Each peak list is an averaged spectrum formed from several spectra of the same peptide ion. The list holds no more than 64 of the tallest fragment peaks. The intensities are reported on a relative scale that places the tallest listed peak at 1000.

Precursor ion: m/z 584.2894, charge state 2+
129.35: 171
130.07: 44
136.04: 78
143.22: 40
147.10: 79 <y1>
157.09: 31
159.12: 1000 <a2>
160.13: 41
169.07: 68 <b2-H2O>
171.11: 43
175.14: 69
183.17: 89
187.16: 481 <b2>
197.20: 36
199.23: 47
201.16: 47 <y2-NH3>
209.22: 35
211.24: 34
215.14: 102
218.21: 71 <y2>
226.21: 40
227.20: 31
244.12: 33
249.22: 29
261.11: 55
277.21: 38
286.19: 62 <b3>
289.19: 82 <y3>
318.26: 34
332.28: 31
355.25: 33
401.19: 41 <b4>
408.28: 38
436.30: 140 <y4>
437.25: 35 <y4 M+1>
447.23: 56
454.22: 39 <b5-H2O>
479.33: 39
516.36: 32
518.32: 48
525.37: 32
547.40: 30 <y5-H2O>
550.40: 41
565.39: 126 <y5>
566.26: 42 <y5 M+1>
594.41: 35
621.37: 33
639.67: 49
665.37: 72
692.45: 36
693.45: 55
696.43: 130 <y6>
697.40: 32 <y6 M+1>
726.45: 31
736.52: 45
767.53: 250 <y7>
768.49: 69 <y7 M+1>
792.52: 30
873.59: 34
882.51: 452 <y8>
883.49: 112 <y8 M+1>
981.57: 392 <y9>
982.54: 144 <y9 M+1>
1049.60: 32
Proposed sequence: SVVDAMEFAAK
Confidence in the match: 99%
Close rivals: nothing close
Mods: none
Chemical formula: C51H82N12O17S
Calculated monoisotopic mass: 1166.5642 Da
Share of listed intensity explained: 67%
Residues the ladder does not order: S1-V2

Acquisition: The material is from Zea mays. The peptide ions were fragmented by HCD. Fragment masses are of low resolution, good to about 0.5 m/z.